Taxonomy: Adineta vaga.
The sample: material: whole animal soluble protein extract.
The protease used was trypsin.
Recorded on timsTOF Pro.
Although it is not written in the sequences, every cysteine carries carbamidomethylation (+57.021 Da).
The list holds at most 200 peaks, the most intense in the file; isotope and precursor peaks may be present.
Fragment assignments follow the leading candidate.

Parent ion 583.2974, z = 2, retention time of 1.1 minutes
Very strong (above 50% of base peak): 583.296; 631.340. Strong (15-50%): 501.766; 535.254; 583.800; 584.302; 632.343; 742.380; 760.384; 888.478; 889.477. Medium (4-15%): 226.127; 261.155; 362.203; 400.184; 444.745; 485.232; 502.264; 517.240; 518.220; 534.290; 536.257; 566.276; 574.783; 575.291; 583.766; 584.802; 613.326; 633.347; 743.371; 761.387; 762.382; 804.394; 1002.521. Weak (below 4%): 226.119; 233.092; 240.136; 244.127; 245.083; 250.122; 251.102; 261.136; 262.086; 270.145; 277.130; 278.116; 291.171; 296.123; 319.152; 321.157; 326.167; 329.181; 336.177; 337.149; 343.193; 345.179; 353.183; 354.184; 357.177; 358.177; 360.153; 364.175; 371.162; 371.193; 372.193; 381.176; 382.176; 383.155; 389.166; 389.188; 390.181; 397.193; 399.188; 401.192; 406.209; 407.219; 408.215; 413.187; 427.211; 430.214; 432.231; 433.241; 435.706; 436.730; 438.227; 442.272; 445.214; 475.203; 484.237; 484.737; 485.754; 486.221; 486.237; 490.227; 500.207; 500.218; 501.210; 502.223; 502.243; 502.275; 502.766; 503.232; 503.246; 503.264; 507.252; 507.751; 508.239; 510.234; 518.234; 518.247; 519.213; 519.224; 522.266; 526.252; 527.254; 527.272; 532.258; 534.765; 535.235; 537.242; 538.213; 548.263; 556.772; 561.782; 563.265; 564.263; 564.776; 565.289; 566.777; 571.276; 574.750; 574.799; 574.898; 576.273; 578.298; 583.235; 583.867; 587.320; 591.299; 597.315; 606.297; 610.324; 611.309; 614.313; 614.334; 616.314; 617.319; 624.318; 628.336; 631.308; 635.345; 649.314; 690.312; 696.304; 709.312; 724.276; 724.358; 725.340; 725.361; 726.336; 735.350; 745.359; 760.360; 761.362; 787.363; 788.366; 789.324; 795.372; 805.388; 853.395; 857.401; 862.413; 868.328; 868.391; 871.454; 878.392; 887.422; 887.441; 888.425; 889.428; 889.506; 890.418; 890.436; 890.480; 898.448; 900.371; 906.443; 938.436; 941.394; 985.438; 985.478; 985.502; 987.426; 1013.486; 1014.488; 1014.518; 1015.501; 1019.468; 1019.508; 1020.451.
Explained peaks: 261.155 y2 +NK, 362.203 y3 +T, 433.241 y4 +A, 534.290 y5 +T, 631.340 y6 +P, 760.384 y7 +E, 888.478 y8 +K, 444.745 y8²⁺, 1002.521 y9 +N, 501.766 y9²⁺, 278.116 b2 +YN, 406.209 b3 +K, 535.254 b4 +E, 804.394 b7 +PTA, 1019.468 b9 +TN, 244.127 y2-NH3, 345.179 y3-NH3, 613.326 y6-H2O, 614.313 y6-NH3, 742.380 y7-H2O, 871.454 y8-NH3, 985.502 y9-NH3, 389.188 b3-NH3, 517.240 b4-H2O, 518.220 b4-NH3, 358.177 b6-H2O²⁺, 787.363 b7-NH3, 887.422 b8-H2O, 250.122 a2, 574.783 prec-NH3²⁺, 583.296 prec²⁺, 270.145 int. PTA, 371.193 int. PTAT, 399.188 int. EPTA, 502.264 y9²⁺ 13C, 502.766 y9²⁺ 13C2, 503.264 y9²⁺ 13C3, 518.247 b4-H2O 13C, 536.257 b4 13C, 583.800 prec²⁺ 13C, 584.302 prec²⁺ 13C2, 584.802 prec²⁺ 13C3, 614.334 y6-H2O 13C, 632.343 y6 13C, 633.347 y6 13C2, 761.387 y7 13C, 788.366 b7-NH3 13C, 888.425 b8-H2O 13C, 889.428 b8-H2O 13C2, 889.477 y8 13C
Rank 1: YNKEPTATNK
How sure: 0.99
Mods: none
Error: +2.4 ppm
Explained intensity: 63%
Bonds covered: 9 of 9